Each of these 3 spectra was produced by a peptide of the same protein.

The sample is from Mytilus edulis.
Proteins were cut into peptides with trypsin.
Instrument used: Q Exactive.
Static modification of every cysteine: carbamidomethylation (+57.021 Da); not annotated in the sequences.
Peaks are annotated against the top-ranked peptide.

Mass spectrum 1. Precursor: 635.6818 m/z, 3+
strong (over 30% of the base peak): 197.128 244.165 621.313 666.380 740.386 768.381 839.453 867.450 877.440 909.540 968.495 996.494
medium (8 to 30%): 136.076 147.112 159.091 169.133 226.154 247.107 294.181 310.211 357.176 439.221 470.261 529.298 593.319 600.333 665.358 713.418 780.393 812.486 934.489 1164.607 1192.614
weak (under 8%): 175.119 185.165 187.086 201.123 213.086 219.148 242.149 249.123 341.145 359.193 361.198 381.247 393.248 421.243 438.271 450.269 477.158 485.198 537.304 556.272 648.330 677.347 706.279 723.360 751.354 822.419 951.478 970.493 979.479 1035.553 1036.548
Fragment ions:
b6: 768.381
y2: 244.165
b5: 621.313
b8: 996.494
a6: 740.386
y9: 909.540
a7: 839.453
a8: 968.495
b7: 867.450
int PV: 197.128
y7: 713.418
y6: 600.333
int PV-CO: 169.133
y5: 529.298
a5: 593.319
y1: 147.112
int PVI: 310.211
Imm-Y: 136.076
y2-H2O: 226.154
int AGLD: 357.176
y8: 812.486
b10: 1192.614
int PVIAG: 438.271
int PVIA: 381.247
y3: 359.193
int DP: 213.086
b3: 361.198
b6-NH3: 751.354
int IAG: 242.149
Putative IDs:
1) RFGPYFVEPVIAGLDPK	high

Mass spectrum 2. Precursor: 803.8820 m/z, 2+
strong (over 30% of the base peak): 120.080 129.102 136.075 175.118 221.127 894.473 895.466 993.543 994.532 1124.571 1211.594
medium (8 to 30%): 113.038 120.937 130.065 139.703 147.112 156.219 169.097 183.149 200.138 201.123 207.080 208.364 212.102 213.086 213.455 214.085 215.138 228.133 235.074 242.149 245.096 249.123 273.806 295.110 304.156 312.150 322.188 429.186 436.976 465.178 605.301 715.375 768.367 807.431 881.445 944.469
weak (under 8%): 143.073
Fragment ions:
y10: 1211.594
y7: 894.473
y8: 993.543
Imm-F: 120.080
y9: 1124.571
Imm-Y: 136.075
y1: 175.118
a2: 221.127
int M(+15.99)S: 235.074
y6: 807.431
b2: 249.123
int NL-CO: 200.138
int NL: 228.133
b4-H2O: 465.178
y2: 304.156
int FM(+15.99): 295.110
int M(+15.99)S-CO: 207.080
Putative IDs:
1) TFM(+15.99)SMVSNLLYER	high

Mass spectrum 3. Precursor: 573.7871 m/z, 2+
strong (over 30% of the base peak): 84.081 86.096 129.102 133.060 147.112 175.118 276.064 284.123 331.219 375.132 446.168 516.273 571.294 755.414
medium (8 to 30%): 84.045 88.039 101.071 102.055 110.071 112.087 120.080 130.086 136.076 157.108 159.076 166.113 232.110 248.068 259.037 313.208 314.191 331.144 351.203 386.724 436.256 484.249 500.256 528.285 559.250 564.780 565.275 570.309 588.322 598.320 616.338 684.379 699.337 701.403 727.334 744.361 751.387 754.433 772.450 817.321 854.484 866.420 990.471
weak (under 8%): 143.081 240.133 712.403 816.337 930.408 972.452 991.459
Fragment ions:
b2: 276.064
y9 2+: 516.273
y2: 331.219
y1: 175.118
b3: 375.132
b4: 446.168
Imm-L/I: 86.096
y7-NH3: 755.414
y5-NH3: 571.294
y6-NH3: 684.379
y2-H2O: 313.208
y5: 588.322
y7-H2O: 754.433
y6 2+: 351.203
y7 2+: 386.724
a2: 248.068
y2-NH3: 314.191
y5-H2O: 570.309
int CVA: 331.144
y8 2+: 436.256
y8-NH3: 854.484
Imm-R-NH3: 112.087
precursor-NH3 2+: 565.275
precursor-H2O 2+: 564.780
y4-NH3: 500.256
a1: 88.039
b5: 559.250
y6: 701.403
y1-H2O: 157.108
b9: 972.452
int AA: 143.081
Putative IDs:
1) DCVAIAADRR	high

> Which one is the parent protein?
Proteasome subunit beta (MEDL_2024, A0A8S3PRZ5).

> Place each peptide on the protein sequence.
DCVAIAADRR (18-27), TFMSMVSNLLYER (86-98), RFGPYFVEPVIAGLDPK (99-115).

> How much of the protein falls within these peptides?
Of 205 residues, they cover 40 (20%).